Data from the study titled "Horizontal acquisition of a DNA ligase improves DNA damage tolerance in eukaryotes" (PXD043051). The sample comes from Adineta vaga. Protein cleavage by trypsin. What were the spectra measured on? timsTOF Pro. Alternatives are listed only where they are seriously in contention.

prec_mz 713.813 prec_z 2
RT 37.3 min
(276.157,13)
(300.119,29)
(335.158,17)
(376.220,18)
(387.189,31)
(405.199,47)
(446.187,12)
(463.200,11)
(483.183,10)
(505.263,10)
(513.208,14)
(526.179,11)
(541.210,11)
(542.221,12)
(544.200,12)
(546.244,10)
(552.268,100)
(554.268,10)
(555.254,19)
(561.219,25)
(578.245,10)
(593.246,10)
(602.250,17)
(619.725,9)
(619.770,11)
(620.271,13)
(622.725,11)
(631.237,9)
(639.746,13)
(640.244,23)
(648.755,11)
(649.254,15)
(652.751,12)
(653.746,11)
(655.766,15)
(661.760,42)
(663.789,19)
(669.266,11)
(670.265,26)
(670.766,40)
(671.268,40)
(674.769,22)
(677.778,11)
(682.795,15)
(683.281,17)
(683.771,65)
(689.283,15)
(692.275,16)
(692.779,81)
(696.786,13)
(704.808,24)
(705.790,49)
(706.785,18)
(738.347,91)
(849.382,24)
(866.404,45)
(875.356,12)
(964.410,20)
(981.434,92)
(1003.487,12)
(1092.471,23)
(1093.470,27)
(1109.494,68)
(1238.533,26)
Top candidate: TSEQDQWFEEK
Certainty: 99%
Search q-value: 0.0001
Order not shown by the fragments: T1-S2, E10-K11
Labelled peaks: {"y2": 276.157, "b3-H2O": 300.119, "y3-H2O": 387.189, "y3": 405.199, "b4": 446.187, "internal WFE": 463.200, "y8-H2O^2": 546.244, "y4": 552.268, "y8^2": 555.254, "b5": 561.219, "y9^2": 619.770, "y9^2 M+1": 620.271, "b6-H2O": 671.268, "b6": 689.283, "prec-H2O^2": 704.808, "y5": 738.347, "y6-NH3": 849.382, "y6": 866.404, "b7": 875.356, "y7-NH3": 964.410, "y7": 981.434, "y8-NH3": 1092.471, "y8-NH3 M+1": 1093.470, "y8": 1109.494, "y9": 1238.533}